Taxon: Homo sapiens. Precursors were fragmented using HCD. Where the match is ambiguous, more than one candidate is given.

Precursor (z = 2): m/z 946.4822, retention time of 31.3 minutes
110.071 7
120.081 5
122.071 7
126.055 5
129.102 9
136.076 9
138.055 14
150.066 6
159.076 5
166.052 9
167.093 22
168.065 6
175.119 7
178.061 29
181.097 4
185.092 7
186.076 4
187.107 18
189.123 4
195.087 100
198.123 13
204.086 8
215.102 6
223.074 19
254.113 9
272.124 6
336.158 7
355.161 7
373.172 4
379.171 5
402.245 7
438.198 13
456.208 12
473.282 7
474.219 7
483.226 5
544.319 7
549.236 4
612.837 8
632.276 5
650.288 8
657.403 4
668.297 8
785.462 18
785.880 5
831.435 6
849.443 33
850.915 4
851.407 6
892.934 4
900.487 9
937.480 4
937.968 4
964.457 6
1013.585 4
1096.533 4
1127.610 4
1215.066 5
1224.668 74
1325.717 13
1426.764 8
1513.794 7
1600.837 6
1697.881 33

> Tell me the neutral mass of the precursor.
Neutral mass = 2 × (m/z − 1.00728) = 1890.950 Da.

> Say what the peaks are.
y1+ = 175.119 | y4+ = 402.245 | y5+ = 473.282 | y6+ = 544.319 | y7+ = 657.403 | y8+ = 785.462 | y9+ = 900.487 | y11+ = 1127.610 | y12+ = 1224.668 | y12++ = 612.837 | y13+ = 1325.717 | y14+ = 1426.764 | y15+ = 1513.794 | y16+ = 1600.837 | y17+ = 1697.881 | y17++ = 849.443 | b2+ = 195.087 | b4+ = 379.171 | b7+ = 668.297 | b6-H2O+ = 549.236 | b7-H2O+ = 650.288 | b18-NH3++ = 850.915 | a2+ = 167.093 | parent-H2O++ = 937.480 | parent-NH3++ = 937.968 | int(PS) = 185.092 | int(PSS-H2O) = 254.113 | int(PSS) = 272.124 | int(PSST) = 373.172 | int(PSSTT) = 474.219 | imm H = 110.071

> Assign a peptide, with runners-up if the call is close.
GHPSSTTPNLDQLAAGGLR (99%)

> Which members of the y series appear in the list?
y1, y4, y5, y6, y7, y8, y9, y11, y12, y13, y14, y15, y16 and y17.

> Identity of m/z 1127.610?
The ion at m/z 1127.610 is y11+, corresponding to the last 11 residues (NLDQLAAGGLR), charge 1+.

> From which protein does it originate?
Arylsulfatase A (ARSA, P15289), residues 40 to 58.

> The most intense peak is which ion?
m/z 195.087: b2+, the first 2 residues (GH), charge 1+.